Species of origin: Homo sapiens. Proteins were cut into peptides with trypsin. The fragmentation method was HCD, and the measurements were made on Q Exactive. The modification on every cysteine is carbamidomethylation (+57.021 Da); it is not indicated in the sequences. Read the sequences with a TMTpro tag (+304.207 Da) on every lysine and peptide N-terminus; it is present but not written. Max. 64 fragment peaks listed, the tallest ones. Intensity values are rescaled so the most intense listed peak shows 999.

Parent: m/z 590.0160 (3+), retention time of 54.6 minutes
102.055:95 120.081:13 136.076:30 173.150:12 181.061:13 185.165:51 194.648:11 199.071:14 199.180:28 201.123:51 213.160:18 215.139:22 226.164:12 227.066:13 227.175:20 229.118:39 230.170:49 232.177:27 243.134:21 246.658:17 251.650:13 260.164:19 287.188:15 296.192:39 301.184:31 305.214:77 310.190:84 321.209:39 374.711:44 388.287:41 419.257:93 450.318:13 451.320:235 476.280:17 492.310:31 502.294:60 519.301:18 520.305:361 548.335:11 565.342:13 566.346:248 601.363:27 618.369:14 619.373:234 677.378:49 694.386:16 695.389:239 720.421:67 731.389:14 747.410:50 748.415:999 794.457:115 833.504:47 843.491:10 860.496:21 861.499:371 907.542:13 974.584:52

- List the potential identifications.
  NTVELLVEDK, probability 0.99

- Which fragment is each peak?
  immonium E (102.055), int. LV-CO (185.165), int. LL-CO (199.180), int. TV (201.123), int. LV (213.160), int. EL-CO (215.139), y1++ (226.164), int. LL (227.175), int. VE (229.118), int. EL (243.134), tag ion (305.214), b1 (419.257), y1 (451.320), a2 (492.310), b2-H2O (502.294), b2 (520.305), y2-H2O (548.335), y2 (566.346), b3-H2O (601.363), b3 (619.373), y3-H2O (677.378), y3 (695.389), a4 (720.421), b4-NH3 (731.389), b4 (748.415), y4 (794.457), a5 (833.504), b5-H2O (843.491), b5 (861.499), y5 (907.542), b6 (974.584)